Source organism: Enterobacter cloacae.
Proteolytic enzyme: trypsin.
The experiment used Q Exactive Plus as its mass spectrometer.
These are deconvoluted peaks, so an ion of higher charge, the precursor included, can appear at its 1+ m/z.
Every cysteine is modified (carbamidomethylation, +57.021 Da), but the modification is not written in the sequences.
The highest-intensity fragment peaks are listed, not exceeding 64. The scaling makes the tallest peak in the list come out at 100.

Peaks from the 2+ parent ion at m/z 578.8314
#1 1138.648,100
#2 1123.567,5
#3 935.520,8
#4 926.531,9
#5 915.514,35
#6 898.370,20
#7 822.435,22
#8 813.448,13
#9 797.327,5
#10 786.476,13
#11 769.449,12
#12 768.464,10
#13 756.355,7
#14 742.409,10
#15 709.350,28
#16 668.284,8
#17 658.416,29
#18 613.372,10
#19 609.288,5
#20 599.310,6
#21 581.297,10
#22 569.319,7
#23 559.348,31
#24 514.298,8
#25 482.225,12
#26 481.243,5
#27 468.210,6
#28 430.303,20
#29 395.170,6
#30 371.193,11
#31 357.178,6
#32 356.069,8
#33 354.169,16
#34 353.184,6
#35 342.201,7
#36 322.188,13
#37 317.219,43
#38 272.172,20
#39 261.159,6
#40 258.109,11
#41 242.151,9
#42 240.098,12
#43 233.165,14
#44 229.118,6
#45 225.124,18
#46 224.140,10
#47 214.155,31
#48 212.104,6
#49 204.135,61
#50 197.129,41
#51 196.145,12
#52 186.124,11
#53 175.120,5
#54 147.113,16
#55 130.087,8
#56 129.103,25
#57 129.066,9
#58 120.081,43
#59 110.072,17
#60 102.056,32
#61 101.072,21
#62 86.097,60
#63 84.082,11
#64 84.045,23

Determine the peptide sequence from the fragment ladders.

Given a precursor m/z of 578.8314 and a charge of 2+, the neutral mass equals 1155.648 Da.

From the C-terminus, the y series, with water plus one proton (19.018) as its origin:
y1 147.113: +128.095 = K
y2 204.135: +57.022 = G
y3 317.219: +113.084 = L/I
y4 430.303: +113.084 = L/I
y5 559.348: +129.045 = E
y6 658.416: +99.068 = V
y7 786.476: +128.060 = Q
y8 915.514: +129.038 = E
Mass difference, last y ion to MH+: 241.14 = possibly L/I + Q

b fragments, read from the N-terminus, starting with one proton (1.007):
b2 242.151: +241.144 = possibly L/I + Q
b3 371.193: +129.042 = E

What the steps support is <241.144>EQVELLGK; they leave the rest open. L = Leu or Ile.

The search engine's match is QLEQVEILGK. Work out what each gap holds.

241.144: QL, 241.143 by calculation
Total: 1155.650 Da calculated, 1155.648 Da from the precursor.

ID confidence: 99%
Interpreted peaks:
mz,ion
147.113,y1
204.135,y2
317.219,y3
430.303,y4
559.348,y5
658.416,y6
786.476,y7
915.514,y8
242.151,b2
371.193,b3
129.103,y1-H2O
130.087,y1-NH3
186.124,y2-H2O
768.464,y7-H2O
769.449,y7-NH3
224.140,b2-H2O
225.124,b2-NH3
353.184,b3-H2O
354.169,b3-NH3
481.243,b4-H2O
482.225,b4-NH3
581.297,b5-NH3
709.350,b6-H2O
822.435,b7-H2O
935.520,b8-H2O
101.072,a1
214.155,a2
229.118,int(VE)
240.098,int(EQ-H2O)
258.109,int(EQ)
342.201,int(VEI)
357.178,int(EQV)
84.045,imm(E-H2O)
84.082,imm(K-NH3)
86.097,imm(L/I)
102.056,imm(E)